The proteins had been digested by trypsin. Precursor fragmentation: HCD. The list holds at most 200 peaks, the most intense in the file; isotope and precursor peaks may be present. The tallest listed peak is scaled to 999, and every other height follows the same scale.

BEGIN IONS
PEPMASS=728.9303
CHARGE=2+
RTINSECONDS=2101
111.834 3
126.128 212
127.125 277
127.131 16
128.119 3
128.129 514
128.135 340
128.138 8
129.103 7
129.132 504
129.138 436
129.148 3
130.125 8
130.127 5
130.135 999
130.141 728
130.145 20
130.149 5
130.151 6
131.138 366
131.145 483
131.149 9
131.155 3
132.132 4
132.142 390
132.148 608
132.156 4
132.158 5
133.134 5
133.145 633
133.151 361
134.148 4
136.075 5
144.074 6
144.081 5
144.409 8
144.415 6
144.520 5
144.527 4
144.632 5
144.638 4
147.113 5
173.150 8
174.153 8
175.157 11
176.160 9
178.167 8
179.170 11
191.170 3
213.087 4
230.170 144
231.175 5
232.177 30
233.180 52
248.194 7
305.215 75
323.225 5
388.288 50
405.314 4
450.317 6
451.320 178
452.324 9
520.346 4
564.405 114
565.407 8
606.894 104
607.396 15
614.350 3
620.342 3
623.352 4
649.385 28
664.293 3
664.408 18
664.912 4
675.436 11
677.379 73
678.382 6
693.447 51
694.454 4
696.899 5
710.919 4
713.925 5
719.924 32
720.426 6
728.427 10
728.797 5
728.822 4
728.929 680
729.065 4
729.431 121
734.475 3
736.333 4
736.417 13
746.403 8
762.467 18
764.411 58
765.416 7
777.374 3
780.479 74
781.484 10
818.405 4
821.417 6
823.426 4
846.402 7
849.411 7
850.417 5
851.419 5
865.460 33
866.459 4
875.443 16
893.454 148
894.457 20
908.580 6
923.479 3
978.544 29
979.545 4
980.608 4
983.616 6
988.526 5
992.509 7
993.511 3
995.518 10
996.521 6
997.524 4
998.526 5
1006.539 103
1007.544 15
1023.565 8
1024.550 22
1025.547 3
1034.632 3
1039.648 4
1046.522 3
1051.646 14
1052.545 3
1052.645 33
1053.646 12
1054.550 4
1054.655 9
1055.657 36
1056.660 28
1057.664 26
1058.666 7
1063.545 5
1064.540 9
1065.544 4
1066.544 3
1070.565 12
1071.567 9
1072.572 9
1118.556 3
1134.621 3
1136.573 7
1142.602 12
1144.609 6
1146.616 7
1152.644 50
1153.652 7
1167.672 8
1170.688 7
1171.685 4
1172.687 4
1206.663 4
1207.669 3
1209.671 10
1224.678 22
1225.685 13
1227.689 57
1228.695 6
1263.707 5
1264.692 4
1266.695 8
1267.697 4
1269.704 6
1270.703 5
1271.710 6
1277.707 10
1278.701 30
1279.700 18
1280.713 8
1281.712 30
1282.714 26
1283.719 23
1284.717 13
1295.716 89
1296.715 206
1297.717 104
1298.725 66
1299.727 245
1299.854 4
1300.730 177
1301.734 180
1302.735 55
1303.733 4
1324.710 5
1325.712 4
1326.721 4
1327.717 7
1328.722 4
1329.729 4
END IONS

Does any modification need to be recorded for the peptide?
Yes: acetylation on the N-terminus, a TMTpro tag on K3 and a TMTpro tag on K7.

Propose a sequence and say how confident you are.
  (ac)-SDK(tmtpro)SELK(tmtpro), probability 99%

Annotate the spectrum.
* 126.128 = reporter ion
* 127.125 = reporter ion
* 127.131 = reporter ion
* 128.129 = reporter ion
* 128.135 = reporter ion
* 128.138 = reporter ion
* 129.132 = reporter ion
* 129.138 = reporter ion
* 130.127 = reporter ion
* 130.135 = reporter ion
* 130.141 = reporter ion
* 130.145 = reporter ion
* 131.138 = reporter ion
* 131.145 = reporter ion
* 131.149 = reporter ion
* 132.142 = reporter ion
* 132.148 = reporter ion
* 133.145 = reporter ion
* 133.151 = reporter ion
* 134.148 = reporter ion
* 305.215 = tag ion
* 451.320 = y1
* 452.324 = y1+i
* 564.405 = y2
* 565.407 = y2+i
* 606.894 = y5^2
* 607.396 = y5^2+i
* 649.385 = a3
* 664.408 = y6^2
* 664.912 = y6^2+i
* 675.436 = y3-18
* 677.379 = b3
* 678.382 = b3+i
* 693.447 = y3
* 694.454 = y3+i
* 719.924 = prec-18^2
* 720.426 = prec-18^2+i
* 728.929 = prec^2
* 729.431 = prec^2+i
* 736.417 = a4
* 746.403 = b4-18
* 762.467 = y4-18
* 764.411 = b4
* 765.416 = b4+i
* 780.479 = y4
* 781.484 = y4+i
* 865.460 = a5
* 866.459 = a5+i
* 875.443 = b5-18
* 893.454 = b5
* 894.457 = b5+i
* 978.544 = a6
* 979.545 = a6+i
* 988.526 = b6-18
* 1006.539 = b6
* 1007.544 = b6+i

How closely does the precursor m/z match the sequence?
Theoretical m/z = 728.9288, thus error = +2.1 ppm.

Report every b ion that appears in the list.
b3, b4, b5 and b6.

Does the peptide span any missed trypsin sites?
1 altogether: after K3.

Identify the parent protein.
Cytoplasmic dynein 1 intermediate chain 2 (DYNC1I2, Q13409, Homo sapiens), residues 2 to 8.